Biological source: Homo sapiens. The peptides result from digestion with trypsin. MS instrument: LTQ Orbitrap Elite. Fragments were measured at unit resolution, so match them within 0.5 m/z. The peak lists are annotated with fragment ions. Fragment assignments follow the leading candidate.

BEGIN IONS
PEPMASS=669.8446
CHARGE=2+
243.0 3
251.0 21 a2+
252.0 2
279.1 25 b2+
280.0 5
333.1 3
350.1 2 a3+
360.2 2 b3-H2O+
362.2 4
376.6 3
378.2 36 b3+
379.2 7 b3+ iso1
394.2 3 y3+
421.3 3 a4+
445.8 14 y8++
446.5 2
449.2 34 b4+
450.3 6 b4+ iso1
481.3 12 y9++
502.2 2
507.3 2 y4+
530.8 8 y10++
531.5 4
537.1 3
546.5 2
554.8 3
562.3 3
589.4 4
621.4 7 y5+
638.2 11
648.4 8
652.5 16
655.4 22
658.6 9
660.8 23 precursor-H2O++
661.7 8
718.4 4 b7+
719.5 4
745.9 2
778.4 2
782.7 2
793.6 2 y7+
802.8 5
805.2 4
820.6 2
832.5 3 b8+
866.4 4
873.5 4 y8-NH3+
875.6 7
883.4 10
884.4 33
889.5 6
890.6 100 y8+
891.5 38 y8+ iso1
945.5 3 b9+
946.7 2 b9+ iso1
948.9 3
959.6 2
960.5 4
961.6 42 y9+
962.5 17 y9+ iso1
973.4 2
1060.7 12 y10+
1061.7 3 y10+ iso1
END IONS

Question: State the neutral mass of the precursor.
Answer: From (m/z − 1.00728) × 2 we get 1337.675 Da.

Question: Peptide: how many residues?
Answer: Peptide length = 12 residues.

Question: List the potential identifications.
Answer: DYVAPTANLDQK[+4.0251] (near certain)